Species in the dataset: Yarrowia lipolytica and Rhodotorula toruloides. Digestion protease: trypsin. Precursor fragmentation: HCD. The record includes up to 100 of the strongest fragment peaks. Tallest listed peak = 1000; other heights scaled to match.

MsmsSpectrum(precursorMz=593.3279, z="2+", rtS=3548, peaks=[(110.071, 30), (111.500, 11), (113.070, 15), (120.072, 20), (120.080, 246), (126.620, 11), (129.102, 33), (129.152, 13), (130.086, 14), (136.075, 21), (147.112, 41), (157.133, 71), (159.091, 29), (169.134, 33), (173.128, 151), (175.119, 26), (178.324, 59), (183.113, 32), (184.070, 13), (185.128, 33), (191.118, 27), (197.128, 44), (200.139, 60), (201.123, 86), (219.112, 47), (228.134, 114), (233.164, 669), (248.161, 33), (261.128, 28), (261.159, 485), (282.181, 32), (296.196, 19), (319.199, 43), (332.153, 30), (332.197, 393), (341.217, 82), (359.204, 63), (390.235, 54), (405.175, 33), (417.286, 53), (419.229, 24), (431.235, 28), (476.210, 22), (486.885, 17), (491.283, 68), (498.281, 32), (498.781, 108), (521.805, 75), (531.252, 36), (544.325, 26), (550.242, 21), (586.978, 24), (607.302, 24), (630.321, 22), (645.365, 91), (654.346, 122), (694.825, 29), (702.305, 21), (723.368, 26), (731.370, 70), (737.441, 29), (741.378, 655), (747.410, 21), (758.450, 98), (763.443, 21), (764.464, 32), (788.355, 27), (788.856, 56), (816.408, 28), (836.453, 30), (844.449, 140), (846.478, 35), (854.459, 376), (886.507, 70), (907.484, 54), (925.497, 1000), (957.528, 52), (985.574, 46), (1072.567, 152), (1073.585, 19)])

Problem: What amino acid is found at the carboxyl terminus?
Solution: Lysine, i.e. K.

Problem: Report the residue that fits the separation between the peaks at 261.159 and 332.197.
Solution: The interval measures 71.038 and matches alanine (A), residue mass 71.037.

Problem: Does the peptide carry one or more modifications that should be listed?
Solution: None to report.

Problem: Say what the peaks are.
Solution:
mz,ion
147.11,y1 +K
248.16,y2 +T
319.20,y3 +A
390.24,y4 +A
491.28,y5 +T
654.35,y6 +Y
741.38,y7 +S
854.46,y8 +I
925.50,y9 +A
1072.57,y10 +F
261.16,b2 +LF
332.20,b3 +A
129.10,y1-18
130.09,y1-17
723.37,y7-18
836.45,y8-18
907.48,y9-18
233.16,a2
157.13,int AI-28
173.13,int IS-28
183.11,int IS-18
185.13,int AI
191.12,int FA-28
201.12,int IS
219.11,int FA
419.23,int FAIS
120.08,Imm-F
136.08,Imm-Y

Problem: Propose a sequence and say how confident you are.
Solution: LFAISYTAATK, 0.99